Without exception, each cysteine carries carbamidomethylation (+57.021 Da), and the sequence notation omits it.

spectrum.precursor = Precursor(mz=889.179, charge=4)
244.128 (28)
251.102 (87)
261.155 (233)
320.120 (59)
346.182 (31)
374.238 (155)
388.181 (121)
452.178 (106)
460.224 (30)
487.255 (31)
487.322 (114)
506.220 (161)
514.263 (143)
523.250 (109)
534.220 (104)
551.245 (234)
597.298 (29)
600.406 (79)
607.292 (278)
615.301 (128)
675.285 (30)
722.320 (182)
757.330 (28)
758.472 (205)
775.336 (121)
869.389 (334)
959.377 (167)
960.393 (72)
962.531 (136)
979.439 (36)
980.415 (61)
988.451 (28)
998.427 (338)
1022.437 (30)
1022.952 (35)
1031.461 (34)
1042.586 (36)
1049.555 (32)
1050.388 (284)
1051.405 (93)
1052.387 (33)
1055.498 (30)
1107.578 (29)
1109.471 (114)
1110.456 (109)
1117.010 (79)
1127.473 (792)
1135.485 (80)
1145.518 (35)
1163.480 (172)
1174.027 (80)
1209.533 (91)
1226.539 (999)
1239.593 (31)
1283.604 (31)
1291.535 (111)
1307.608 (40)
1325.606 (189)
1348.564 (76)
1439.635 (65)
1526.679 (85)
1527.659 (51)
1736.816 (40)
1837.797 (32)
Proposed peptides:
* REVETCDCLQGFQLTHSLGGGTGSGM[Oxidation]GTLLINK via the M+1 peak (likely)
* REVETCDCLQGFQ[Deamidated]LTHSLGGGTGSGM[Oxidation]GTLLINK (long shot)
Organism: Mytilus edulis
Neutral mass: 3552.687 Da (M+1 peak)
Labelled peaks for the leading candidate: 261.155 y2, 374.238 y3, 487.322 y4, 600.406 y5, 758.472 y7, 962.531 y9, 1049.555 y10, 514.263 b4, 615.301 b5, 775.336 b6, 388.181 b6^2, 1050.388 b8, 1163.480 b9, 1291.535 b10, 1348.564 b11, 1837.797 b15, 1031.461 b17^2, 244.128 y2-NH3, 1042.586 y11-CH4SO, 597.298 b5-H2O, 757.330 b6-H2O, 979.439 b16-NH3^2, 1022.437 b17-H2O^2, 1022.952 b17-NH3^2, 1135.485 a9

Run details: The sample analysed here came from Mytilus edulis. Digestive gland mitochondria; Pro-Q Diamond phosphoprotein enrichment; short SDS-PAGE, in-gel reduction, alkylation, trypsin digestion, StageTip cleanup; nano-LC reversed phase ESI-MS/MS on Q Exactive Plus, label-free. The sample: material: digestive gland mitochondria; extract: phosphoprotein enrichment; treatment: hypoxia-reoxygenation (10 min anoxia, 15 min reoxygenation). Proteins were digested with trypsin.